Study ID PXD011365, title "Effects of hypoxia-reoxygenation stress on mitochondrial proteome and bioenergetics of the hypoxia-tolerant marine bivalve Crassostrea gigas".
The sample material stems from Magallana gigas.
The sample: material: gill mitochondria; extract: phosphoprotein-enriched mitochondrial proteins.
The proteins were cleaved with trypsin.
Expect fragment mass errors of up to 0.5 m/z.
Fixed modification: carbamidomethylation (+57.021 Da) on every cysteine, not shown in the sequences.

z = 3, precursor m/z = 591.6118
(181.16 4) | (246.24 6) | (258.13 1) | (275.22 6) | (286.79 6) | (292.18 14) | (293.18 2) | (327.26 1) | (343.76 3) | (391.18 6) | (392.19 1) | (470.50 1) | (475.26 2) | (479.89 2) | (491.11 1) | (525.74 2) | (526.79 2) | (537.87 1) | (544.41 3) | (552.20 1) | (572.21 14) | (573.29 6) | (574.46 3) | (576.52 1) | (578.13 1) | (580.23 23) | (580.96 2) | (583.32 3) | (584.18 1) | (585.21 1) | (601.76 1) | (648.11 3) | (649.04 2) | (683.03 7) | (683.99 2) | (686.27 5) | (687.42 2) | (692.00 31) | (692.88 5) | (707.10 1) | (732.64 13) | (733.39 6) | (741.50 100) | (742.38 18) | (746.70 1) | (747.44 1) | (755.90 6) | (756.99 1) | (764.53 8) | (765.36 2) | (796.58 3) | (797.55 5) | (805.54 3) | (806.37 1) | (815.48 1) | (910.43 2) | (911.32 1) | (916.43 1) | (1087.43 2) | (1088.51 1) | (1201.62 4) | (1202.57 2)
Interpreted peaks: y2 +AR 246.24, y3 2+ +D 181.16, y5 +PN 572.21, y5 2+ 286.79, y6 +N 686.27, y6 2+ 343.76, y12 2+ 692.00, y13 2+ +V 741.50, y14 2+ +Q 805.54, b2 +YQ 292.18, b3 +V 391.18, b9 2+ 544.41, b10 +N 1201.62, b13 2+ +PND 764.53, y12-H2O 2+ 683.03, y13-H2O 2+ 732.64, y14-H2O 2+ 796.58, b2-NH3 275.22, b3 iso1 392.19, y6 iso1 687.42, b10 iso1 1202.57
Best candidate: YQVSIHETENPNDAR
Match confidence: confident, 99%
Mods: none | Elemental formula: C74H113N23O28 | Theoretical neutral mass: 1771.8125 Da | Mass error: +0.6 ppm | Share of listed intensity explained: 66% | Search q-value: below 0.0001 | Protein match: Sodium/potassium-transporting ATPase alpha chain (B3F730) | Protein positions: 132-146 | Taxon: Magallana gigas | Residues the ladder does not order: S4-E9, P11-N12, A14-R15